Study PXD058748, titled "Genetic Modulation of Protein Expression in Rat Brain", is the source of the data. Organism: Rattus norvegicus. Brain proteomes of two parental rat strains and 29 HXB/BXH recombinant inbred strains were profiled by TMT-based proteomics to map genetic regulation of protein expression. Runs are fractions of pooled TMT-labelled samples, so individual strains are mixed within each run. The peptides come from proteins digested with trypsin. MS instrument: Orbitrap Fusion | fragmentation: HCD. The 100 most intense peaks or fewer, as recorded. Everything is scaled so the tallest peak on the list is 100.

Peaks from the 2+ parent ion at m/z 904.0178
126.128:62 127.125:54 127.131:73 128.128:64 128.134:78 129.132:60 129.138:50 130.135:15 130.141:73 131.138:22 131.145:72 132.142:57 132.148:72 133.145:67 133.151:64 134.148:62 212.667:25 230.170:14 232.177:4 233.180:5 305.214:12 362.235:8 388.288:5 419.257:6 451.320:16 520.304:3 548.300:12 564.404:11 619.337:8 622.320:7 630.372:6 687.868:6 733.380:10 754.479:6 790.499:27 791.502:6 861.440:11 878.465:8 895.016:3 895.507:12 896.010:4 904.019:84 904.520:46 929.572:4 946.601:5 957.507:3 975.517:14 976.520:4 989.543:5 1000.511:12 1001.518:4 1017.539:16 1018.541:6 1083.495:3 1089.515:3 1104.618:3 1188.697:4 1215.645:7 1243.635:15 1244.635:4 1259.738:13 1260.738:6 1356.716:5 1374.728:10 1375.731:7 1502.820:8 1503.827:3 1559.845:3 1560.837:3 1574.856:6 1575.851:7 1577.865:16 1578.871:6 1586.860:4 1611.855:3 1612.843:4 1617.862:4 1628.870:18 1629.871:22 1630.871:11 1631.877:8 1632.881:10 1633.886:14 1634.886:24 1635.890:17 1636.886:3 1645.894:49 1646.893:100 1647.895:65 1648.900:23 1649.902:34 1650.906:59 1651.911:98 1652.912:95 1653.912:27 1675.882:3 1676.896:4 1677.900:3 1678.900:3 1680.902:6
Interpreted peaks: 126.128 -> tag reporter, 127.125 -> tag reporter, 127.131 -> tag reporter, 128.128 -> tag reporter, 128.134 -> tag reporter, 129.132 -> tag reporter, 129.138 -> tag reporter, 130.135 -> tag reporter, 130.141 -> tag reporter, 131.138 -> tag reporter, 131.145 -> tag reporter, 132.142 -> tag reporter, 132.148 -> tag reporter, 133.145 -> tag reporter, 133.151 -> tag reporter, 134.148 -> tag reporter, 305.214 -> tag ion, 362.235 -> b1, 419.257 -> b2, 451.320 -> y1, 520.304 -> a3, 548.300 -> b3, 564.404 -> y2, 619.337 -> b4, 622.320 -> b9++, 630.372 -> y8++, 733.380 -> b5, 790.499 -> y4, 791.502 -> y4 iso1, 861.440 -> b6, 895.016 -> precursor-H2O++, 895.507 -> precursor-NH3++, 896.010 -> precursor-NH3++ iso1, 904.019 -> precursor++, 904.520 -> precursor++ iso1, 929.572 -> y5-NH3, 946.601 -> y5, 989.543 -> a7, 1000.511 -> b7-NH3, 1001.518 -> b7-NH3 iso1, 1017.539 -> b7, 1018.541 -> b7 iso1, 1188.697 -> y7, 1215.645 -> a9, 1243.635 -> b9, 1244.635 -> b9 iso1, 1259.738 -> y8, 1260.738 -> y8 iso1, 1356.716 -> b10
First choice: (tmtpro)-GGEANQRPELK(tmtpro)
Posterior probability: 99%
Other possibilities: none in contention
Modified residues: a TMTpro tag on the N-terminus and a TMTpro tag on K11 | Elemental formula: C65[13C]14H133N19[15N]4O24 | Precursor mass error: -1.9 ppm | Backbone bonds with an ion: 9 of 10 | Measured neutral mass: 1806.021 Da